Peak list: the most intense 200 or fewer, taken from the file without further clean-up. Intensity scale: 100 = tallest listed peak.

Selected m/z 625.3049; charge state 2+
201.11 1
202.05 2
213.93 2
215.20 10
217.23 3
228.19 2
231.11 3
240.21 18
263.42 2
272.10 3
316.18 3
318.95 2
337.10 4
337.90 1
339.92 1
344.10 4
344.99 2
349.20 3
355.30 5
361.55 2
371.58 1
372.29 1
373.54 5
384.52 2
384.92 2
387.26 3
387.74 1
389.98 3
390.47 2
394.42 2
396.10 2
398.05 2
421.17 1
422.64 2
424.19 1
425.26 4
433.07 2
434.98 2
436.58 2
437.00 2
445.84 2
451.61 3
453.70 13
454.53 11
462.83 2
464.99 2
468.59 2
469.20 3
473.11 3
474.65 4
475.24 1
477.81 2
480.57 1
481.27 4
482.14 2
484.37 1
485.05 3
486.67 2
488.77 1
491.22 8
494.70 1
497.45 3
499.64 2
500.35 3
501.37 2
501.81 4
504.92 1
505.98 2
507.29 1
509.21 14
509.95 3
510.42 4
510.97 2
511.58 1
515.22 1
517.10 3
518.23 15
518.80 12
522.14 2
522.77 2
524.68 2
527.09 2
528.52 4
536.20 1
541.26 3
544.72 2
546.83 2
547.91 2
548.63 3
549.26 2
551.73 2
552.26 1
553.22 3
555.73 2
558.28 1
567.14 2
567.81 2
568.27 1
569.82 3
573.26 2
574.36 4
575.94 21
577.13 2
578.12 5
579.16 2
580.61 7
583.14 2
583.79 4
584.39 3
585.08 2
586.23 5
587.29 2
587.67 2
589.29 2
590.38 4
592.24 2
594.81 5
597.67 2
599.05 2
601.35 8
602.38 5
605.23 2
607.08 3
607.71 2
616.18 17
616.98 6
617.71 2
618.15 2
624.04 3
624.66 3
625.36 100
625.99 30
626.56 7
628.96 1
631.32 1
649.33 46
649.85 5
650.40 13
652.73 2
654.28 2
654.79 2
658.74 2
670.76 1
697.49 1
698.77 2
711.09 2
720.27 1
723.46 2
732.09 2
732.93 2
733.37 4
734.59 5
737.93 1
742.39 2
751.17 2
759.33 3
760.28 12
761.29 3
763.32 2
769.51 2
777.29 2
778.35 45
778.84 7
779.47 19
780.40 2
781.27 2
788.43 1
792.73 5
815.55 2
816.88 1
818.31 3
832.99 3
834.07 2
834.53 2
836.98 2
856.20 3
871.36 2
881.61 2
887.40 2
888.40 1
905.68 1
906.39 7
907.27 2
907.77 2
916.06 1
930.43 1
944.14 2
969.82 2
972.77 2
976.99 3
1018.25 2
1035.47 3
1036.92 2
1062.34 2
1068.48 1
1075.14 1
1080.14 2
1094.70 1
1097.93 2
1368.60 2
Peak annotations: b2 (215.20), b3 (344.10), y9^2+ (453.70), b9^2+ (481.27), y5 (491.22), y10^2+ (518.23), y6-H2O (574.36), y11^2+ (575.94), b5 (601.35), precursor-H2O^2+ (616.18), y7 (649.33), b7 (759.33), y8-H2O (760.28), y8 (778.35), y9 (906.39), y9 iso1 (907.27), y10 (1035.47)
Potential peptides:
  VDEKEGTTTGGR (99%)
Precursor mass error: +0.5 ppm | Backbone bonds with an ion: 7 of 11 | Precursor neutral mass: 1248.595 Da | Stretches of unproven order: G6-T7, G10-R12

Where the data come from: Sample species: Arabidopsis thaliana. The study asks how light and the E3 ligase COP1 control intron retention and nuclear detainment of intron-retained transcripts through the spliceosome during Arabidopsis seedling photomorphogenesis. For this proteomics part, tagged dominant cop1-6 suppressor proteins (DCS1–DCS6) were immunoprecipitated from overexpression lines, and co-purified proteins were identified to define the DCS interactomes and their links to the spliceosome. Experimental condition: genotype: DCS5 overexpression (YFP tag); treatment: immunoprecipitation bait DCS5 (YFP tag). Proteins were subjected to digestion with trypsin. Data were collected with HCD fragmentation on Orbitrap Fusion. Fragments were measured at unit resolution, so match them within 0.5 m/z.